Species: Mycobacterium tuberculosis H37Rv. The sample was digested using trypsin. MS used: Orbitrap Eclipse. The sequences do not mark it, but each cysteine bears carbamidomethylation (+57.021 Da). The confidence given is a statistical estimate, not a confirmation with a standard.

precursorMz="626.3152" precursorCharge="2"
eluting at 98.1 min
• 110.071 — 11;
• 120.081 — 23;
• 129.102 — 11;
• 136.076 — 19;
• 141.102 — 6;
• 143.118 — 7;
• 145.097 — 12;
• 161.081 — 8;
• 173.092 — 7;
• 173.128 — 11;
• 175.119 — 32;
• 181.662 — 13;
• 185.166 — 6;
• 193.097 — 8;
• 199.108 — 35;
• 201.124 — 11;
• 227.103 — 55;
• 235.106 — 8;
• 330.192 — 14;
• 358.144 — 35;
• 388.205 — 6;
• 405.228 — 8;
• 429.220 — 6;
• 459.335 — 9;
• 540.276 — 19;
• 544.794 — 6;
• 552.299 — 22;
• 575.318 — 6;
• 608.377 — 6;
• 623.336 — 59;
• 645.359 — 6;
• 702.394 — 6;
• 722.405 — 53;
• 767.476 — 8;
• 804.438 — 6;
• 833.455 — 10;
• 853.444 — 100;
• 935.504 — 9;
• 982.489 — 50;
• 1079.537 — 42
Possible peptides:
  ATPEMVAFMVR (prob. 99%)
Modifications: none; Monoisotopic mass: 1250.6152 Da; Mass error: +0.6 ppm; Explained intensity: 73%; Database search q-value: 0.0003; Protein: Riboflavin biosynthesis protein RibBA (ribBA, P9WHF1); Observed mass: 1250.616 Da
Fragment ions:
• 110.071 — 11 n/a;
• 120.081 — 23 immonium F;
• 129.102 — 11 n/a;
• 136.076 — 19 n/a;
• 141.102 — 6 n/a;
• 143.118 — 7 n/a;
• 145.097 — 12 a2;
• 161.081 — 8 n/a;
• 173.092 — 7 b2;
• 173.128 — 11 n/a;
• 175.119 — 32 y1;
• 181.662 — 13 n/a;
• 185.166 — 6 n/a;
• 193.097 — 8 n/a;
• 199.108 — 35 internal TP;
• 201.124 — 11 n/a;
• 227.103 — 55 internal PE;
• 235.106 — 8 n/a;
• 330.192 — 14 n/a;
• 358.144 — 35 internal PEM;
• 388.205 — 6 y3-NH3;
• 405.228 — 8 y3;
• 429.220 — 6 n/a;
• 459.335 — 9 n/a;
• 540.276 — 19 y9(2+);
• 544.794 — 6 n/a;
• 552.299 — 22 y4;
• 575.318 — 6 n/a;
• 608.377 — 6 n/a;
• 623.336 — 59 y5;
• 645.359 — 6 n/a;
• 702.394 — 6 n/a;
• 722.405 — 53 y6;
• 767.476 — 8 n/a;
• 804.438 — 6 n/a;
• 833.455 — 10 n/a;
• 853.444 — 100 y7;
• 935.504 — 9 n/a;
• 982.489 — 50 y8;
• 1079.537 — 42 y9